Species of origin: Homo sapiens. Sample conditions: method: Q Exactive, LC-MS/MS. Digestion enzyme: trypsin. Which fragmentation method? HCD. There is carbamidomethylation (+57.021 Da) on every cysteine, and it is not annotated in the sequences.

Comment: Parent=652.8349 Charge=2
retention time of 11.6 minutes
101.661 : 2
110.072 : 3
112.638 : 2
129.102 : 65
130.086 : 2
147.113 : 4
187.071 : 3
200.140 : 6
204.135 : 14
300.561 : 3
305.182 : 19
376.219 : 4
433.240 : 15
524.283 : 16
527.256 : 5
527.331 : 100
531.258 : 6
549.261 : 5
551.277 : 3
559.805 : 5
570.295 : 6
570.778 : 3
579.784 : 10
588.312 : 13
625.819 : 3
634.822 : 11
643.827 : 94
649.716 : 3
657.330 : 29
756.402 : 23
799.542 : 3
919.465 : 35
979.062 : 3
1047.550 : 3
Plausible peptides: {"EGAKYVSHGATGK": "99%"}
Calculated mass: 1303.6521 Da
Error: +2.4 ppm
Bonds covered: 12 of 12
Protein match: Argininosuccinate synthase (ASS1, P00966)
Residues: 109-121
Order not shown by the fragments: none
Ion assignments:
- 110.072: imm(H)
- 129.102: y1-H2O+
- 130.086: y1-NH3+
- 147.113: y1+
- 187.071: b2+
- 200.140: internal-AK
- 204.135: y2+
- 305.182: y3+
- 376.219: y4+
- 433.240: y5+
- 524.283: y10++
- 531.258: b5-H2O+
- 549.261: b5+
- 551.277: b11++
- 559.805: y11++
- 570.295: y6+
- 570.778: b12-H2O++
- 579.784: b12++
- 588.312: y12++
- 643.827: precursor-H2O++
- 657.330: y7+
- 756.402: y8+
- 919.465: y9+
- 1047.550: y10+